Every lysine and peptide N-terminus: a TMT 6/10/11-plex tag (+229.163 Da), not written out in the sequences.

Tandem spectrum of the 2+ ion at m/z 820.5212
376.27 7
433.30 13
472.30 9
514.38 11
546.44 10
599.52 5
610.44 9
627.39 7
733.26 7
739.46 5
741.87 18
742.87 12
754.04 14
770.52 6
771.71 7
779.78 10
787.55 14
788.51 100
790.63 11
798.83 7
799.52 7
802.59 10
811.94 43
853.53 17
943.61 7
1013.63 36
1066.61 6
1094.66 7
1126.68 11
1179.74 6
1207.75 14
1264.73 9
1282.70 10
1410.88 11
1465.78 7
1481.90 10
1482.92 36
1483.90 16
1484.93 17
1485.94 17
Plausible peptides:
* AGRIPEQILGK (confidence 0.99)
Formula: C68[13C]8H132N18[15N]2O19 | Monoisotopic mass: 1639.0187 Da | Share of listed intensity explained: 42% | Bonds covered: 7 of 10 | Observed mass: 1639.028 Da | Order not fixed by the main ion series: A1-G2, P5-E6, Q7-I8
Peak annotations: 376.27 = y_1; 433.30 = y_2; 514.38 = b_3; 546.44 = y_3; 599.52 = a_4; 610.44 = b_4-NH3; 627.39 = b_4; 770.52 = y_5-NH3; 787.55 = y_5; 811.94 = parent-H2O++; 853.53 = b_6; 1013.63 = y_7; 1066.61 = a_8; 1094.66 = b_8; 1126.68 = y_8; 1179.74 = a_9; 1207.75 = b_9; 1264.73 = b_10; 1282.70 = y_9

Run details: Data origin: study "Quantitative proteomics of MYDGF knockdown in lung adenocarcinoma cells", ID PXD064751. Sample organism: Homo sapiens. Proteins were digested with trypsin. Instrument: Orbitrap Fusion Lumos, CID. Fragment masses are of low resolution, good to about 0.5 m/z.